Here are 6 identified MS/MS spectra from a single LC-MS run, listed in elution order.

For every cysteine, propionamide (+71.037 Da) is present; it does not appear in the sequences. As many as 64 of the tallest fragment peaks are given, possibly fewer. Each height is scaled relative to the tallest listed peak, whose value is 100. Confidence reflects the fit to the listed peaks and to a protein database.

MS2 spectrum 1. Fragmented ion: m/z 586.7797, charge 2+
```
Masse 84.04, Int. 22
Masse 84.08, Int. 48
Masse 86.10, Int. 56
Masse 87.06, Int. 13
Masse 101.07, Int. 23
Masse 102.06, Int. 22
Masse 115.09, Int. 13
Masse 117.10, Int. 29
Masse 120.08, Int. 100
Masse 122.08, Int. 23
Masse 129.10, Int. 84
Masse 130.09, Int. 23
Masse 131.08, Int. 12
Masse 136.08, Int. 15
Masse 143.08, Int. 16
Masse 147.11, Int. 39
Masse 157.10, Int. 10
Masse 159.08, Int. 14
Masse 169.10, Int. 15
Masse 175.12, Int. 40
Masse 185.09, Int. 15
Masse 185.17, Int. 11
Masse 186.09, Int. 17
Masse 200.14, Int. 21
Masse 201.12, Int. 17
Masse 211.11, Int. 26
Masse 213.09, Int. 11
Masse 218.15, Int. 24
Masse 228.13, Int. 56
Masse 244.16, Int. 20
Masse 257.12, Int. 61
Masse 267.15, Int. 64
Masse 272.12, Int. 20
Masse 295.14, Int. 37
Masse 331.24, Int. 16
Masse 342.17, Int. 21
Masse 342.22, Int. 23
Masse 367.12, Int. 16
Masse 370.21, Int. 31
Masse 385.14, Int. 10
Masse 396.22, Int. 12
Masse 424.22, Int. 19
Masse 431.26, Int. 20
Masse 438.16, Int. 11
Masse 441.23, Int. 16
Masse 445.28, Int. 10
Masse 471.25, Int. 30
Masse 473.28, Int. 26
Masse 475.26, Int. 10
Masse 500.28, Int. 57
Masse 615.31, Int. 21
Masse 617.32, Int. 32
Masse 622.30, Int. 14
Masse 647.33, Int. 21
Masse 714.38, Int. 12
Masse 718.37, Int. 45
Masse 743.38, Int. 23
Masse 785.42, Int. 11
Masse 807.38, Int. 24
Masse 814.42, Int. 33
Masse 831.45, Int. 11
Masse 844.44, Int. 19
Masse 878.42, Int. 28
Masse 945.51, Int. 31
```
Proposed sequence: FFAGQM(ox)TAAGR (high)
Chemical formula: C51H77N15O15S
Precursor mass error: +0.4 ppm
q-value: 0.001
Source protein: proton-translocating NAD(P)(+) transhydrogenase (PANT1444_LOCUS2865, A0A7S0E4I4)
Residues whose order the peaks leave open: G4-Q5, T7-G10
Matched peaks: 84.04 is Imm-Q-NH3, 101.07 is Imm-Q, 120.08 is Imm-F, 175.12 is y1, 267.15 is a2, 295.14 is b2, 475.26 is y5, 622.30 is y6, 743.38 is y8-CH4SO, 807.38 is y8, 814.42 is y9-CH4SO, 878.42 is y9

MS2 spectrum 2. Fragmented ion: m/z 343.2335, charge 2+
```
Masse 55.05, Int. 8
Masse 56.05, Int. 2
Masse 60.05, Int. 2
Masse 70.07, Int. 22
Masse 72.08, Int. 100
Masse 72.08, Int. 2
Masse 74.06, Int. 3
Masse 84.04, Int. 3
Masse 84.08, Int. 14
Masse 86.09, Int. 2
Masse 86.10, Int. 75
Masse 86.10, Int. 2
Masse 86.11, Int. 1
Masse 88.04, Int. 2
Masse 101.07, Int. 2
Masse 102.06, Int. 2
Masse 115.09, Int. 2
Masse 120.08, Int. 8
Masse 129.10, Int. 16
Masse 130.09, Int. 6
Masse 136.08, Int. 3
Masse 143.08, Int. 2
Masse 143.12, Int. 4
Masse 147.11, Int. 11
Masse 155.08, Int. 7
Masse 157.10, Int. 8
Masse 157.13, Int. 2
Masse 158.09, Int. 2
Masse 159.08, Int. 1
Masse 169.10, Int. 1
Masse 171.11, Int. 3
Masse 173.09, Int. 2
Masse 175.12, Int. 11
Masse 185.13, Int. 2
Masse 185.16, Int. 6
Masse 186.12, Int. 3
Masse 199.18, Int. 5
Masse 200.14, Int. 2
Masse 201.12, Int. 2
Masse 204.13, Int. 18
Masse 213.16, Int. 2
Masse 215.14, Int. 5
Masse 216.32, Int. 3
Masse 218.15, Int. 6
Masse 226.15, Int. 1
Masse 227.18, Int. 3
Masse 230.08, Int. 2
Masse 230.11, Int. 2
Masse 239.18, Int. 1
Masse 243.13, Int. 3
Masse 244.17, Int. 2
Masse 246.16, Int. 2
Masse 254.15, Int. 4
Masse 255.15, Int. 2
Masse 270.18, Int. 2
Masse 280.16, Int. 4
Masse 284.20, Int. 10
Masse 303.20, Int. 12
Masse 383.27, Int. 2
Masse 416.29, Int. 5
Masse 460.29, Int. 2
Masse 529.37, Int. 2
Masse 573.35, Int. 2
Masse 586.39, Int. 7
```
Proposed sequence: VGLLVGK (high)
Chemical formula: C32H60N8O8
Precursor mass error: -1.4 ppm
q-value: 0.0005
Source protein: Uncharacterized protein (PANT1444_LOCUS13040, A0A7S0ETN4)
Residues whose order the peaks leave open: none
Matched peaks: 72.08 is Imm-V, 84.08 is Imm-K-NH3, 86.10 is Imm-L/I, 129.10 is a2, 130.09 is y1-NH3, 143.12 is GL-CO internal, 147.11 is y1, 157.10 is b2, 171.11 is GL internal, 185.16 is LV-CO internal, 186.12 is y2-H2O, 199.18 is LL-CO internal, 204.13 is y2, 213.16 is LV internal, 227.18 is LL internal, 270.18 is b3, 284.20 is GLL internal, 303.20 is y3, 383.27 is b4, 416.29 is y4, 529.37 is y5, 586.39 is y6

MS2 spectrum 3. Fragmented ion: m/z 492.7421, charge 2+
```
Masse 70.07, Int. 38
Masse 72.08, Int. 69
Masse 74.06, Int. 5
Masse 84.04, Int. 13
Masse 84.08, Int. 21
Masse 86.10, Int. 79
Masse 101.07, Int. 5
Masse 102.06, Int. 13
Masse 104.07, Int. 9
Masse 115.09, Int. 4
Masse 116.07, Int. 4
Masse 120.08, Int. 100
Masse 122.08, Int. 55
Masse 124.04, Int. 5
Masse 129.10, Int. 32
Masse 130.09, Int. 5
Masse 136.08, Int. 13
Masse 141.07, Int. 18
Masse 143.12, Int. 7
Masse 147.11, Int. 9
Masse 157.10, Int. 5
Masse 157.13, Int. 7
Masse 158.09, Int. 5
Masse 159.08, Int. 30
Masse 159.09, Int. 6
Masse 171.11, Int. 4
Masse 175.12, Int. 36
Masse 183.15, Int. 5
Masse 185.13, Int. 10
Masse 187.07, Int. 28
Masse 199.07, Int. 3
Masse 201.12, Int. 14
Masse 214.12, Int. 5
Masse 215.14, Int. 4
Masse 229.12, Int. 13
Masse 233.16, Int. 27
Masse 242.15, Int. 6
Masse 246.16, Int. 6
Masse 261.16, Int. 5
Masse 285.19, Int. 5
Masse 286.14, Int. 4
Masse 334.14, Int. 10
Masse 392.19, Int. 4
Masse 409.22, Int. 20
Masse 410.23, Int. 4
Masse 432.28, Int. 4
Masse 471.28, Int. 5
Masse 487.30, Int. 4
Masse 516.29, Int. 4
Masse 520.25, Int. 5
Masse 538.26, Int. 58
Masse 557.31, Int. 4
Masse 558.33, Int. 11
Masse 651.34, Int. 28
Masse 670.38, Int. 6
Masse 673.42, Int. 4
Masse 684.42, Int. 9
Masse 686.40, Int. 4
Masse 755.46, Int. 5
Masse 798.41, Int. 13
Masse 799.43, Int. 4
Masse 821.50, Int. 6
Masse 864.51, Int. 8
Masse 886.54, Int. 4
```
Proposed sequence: GEFIEYAR (high)
Chemical formula: C45H65N11O14
Precursor mass error: -1.6 ppm
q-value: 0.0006
Source protein: guanylate kinase (PANT1444_LOCUS17715, A0A7S0HXB8)
Residues whose order the peaks leave open: G1-E2
Matched peaks: 84.04 is Imm-E-H2O, 86.10 is Imm-L/I, 102.06 is Imm-E, 120.08 is Imm-F, 136.08 is Imm-Y, 158.09 is y1-NH3, 159.08 is a2, 175.12 is y1, 187.07 is b2, 233.16 is FI-CO internal, 246.16 is y2, 261.16 is FI internal, 334.14 is b3, 392.19 is y3-NH3, 409.22 is y3, 520.25 is y4-H2O, 538.26 is y4, 651.34 is y5, 798.41 is y6

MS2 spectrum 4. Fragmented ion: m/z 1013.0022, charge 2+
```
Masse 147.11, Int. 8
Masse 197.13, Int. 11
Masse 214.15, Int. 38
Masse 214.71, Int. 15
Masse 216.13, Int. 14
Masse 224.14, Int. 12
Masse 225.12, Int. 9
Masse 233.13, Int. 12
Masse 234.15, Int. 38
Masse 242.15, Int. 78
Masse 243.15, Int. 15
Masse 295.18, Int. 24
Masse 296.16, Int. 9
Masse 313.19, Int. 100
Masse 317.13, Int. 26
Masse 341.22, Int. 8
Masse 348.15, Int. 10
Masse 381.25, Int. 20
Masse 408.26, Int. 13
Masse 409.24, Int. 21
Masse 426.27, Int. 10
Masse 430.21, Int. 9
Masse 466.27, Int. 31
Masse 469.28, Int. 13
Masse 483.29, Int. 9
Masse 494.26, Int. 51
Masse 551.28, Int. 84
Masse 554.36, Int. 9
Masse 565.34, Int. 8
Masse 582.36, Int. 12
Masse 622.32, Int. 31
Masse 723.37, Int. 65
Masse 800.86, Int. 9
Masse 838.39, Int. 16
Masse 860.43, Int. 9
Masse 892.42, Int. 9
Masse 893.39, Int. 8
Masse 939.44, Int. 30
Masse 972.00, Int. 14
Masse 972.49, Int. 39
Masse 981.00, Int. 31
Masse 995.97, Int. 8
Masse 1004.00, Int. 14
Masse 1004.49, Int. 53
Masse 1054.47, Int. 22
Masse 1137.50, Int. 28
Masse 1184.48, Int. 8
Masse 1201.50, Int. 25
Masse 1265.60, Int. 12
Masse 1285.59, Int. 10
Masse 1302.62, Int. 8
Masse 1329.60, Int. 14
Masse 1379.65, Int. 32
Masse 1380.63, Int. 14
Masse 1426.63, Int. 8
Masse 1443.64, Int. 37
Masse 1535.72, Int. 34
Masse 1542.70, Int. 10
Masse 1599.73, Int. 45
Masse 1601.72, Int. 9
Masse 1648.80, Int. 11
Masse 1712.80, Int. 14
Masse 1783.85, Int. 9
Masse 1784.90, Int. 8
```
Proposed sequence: QLSIGVNKMDTDTAGPYSK (high)
Chemical formula: C86H141N23O31S
Precursor mass error: +0.7 ppm
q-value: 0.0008
Source protein: Tr-type G domain-containing protein (PANT1444_LOCUS10410, A0A7S0ELL7)
Residues whose order the peaks leave open: Q1-L2, S3-M9, P16-Y17
Matched peaks: 147.11 is y1, 214.15 is a2, 216.13 is y2-H2O, 224.14 is b2-H2O, 225.12 is b2-NH3, 234.15 is y2, 242.15 is b2, 243.15 is NK internal, 348.15 is PYS internal, 494.26 is y4, 551.28 is y5, 622.32 is y6, 723.37 is y7, 838.39 is y8, 892.42 is y17^2, 939.44 is y9, 1004.00 is prec-H2O^2, 1004.49 is prec-NH3^2, 1054.47 is y10, 1302.62 is b12, 1783.85 is y17

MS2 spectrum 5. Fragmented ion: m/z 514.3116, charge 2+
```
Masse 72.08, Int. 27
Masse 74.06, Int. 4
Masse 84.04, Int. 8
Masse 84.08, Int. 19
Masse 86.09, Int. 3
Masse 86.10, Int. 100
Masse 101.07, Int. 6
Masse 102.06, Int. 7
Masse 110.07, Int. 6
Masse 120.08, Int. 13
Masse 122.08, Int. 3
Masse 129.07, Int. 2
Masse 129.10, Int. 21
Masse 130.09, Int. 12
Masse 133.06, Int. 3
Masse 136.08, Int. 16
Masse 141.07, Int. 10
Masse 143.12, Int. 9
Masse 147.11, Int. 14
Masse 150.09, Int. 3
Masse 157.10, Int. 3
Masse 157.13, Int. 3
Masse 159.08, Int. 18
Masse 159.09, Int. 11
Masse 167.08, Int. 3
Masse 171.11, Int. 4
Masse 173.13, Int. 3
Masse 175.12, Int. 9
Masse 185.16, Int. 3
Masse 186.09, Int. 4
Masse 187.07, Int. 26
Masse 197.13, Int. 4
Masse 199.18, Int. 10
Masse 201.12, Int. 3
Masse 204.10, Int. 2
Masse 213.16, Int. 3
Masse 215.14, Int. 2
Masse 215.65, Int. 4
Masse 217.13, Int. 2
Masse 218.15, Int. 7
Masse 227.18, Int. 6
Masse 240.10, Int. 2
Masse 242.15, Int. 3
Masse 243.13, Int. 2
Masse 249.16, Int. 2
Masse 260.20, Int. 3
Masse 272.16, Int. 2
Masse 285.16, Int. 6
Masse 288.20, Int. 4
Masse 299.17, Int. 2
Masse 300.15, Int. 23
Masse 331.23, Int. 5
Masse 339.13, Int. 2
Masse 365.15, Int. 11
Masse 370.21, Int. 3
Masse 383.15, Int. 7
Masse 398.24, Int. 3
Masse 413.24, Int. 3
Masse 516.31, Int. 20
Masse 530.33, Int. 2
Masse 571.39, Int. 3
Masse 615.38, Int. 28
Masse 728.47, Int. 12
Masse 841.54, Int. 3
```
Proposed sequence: GELLVGQIAK (high)
Chemical formula: C46H82N12O14
Precursor mass error: +1.3 ppm
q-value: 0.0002
Residues whose order the peaks leave open: G1-E2, G6-Q7
Matched peaks: 72.08 is Imm-V, 84.04 is Imm-E-H2O, 84.08 is Imm-K-NH3, 86.10 is Imm-L/I, 101.07 is Imm-Q, 102.06 is Imm-E, 129.10 is y1-H2O, 130.09 is y1-NH3, 147.11 is y1, 157.10 is VG internal, 159.08 is a2, 185.16 is LV-CO internal, 186.09 is GQ internal, 187.07 is b2, 199.18 is LL-CO internal, 201.12 is y2-NH3, 213.16 is LV internal, 215.14 is EL-CO internal, 218.15 is y2, 227.18 is LL internal, 242.15 is QI internal, 243.13 is EL internal, 285.16 is VGQ internal, 299.17 is GQI internal, 300.15 is b3, 331.23 is y3, 370.21 is GQIA internal, 398.24 is LVGQ internal, 413.24 is b4, 516.31 is y5, 615.38 is y6, 728.47 is y7, 841.54 is y8

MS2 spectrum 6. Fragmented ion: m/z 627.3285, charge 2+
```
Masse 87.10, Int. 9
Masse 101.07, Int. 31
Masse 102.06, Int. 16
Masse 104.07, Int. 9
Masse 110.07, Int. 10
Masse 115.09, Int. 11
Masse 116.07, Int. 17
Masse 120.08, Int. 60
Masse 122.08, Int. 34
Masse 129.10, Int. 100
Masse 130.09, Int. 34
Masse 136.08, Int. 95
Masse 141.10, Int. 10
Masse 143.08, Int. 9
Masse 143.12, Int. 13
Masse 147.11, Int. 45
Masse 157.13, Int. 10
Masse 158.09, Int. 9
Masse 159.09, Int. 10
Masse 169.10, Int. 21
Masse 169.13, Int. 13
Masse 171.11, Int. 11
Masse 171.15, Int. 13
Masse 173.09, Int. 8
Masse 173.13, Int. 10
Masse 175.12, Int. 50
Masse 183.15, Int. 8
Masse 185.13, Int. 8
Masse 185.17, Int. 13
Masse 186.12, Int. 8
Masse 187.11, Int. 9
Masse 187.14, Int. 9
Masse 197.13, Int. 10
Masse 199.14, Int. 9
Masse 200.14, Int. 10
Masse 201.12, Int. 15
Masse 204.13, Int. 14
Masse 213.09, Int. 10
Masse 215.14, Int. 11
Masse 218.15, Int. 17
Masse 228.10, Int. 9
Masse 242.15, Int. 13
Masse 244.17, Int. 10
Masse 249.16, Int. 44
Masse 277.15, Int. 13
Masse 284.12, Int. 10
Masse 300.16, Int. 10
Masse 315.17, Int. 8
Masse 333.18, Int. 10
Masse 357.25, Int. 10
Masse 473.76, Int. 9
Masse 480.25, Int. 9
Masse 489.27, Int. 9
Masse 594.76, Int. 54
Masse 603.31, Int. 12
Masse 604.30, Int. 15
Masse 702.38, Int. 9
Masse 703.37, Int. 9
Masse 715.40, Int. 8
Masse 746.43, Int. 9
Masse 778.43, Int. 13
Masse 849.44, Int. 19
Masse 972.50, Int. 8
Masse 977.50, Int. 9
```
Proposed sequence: YLQFVNGVEGK (high)
Chemical formula: C58H88N14O17
Precursor mass error: -2.2 ppm
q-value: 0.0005
Source protein: THO complex subunit 7 homolog (PANT1444_LOCUS9678, A0A7S0EKG8)
Residues whose order the peaks leave open: Y1-L2, G7-V8
Matched peaks: 101.07 is Imm-Q, 102.06 is Imm-E, 120.08 is Imm-F, 129.10 is y1-H2O, 130.09 is y1-NH3, 136.08 is Imm-Y, 147.11 is y1, 186.12 is y2-H2O, 187.11 is y2-NH3, 204.13 is y2, 249.16 is a2, 277.15 is b2, 315.17 is y3-H2O, 333.18 is y3, 480.25 is y9-H2O^2, 489.27 is y5, 603.31 is y6, 702.38 is y7, 849.44 is y8, 977.50 is y9

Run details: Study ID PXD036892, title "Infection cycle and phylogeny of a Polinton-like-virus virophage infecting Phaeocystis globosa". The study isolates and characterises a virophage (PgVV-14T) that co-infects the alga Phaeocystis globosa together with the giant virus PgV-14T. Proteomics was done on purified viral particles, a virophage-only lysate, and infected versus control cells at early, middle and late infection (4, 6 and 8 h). Viral lysates: SDS lysis, SDS-PAGE and in-gel trypsin digestion, 60 min gradient. Cells: SDS lysis, bead beating and sonication, S-Trap in-solution trypsin digestion, 120 min gradient. Nano-LC-MS/MS on Q Exactive Plus or HF, positive mode, data-dependent HCD. Experimental condition: method: Q Exactive HF. Proteolytic enzyme: trypsin. Fragmentation by HCD.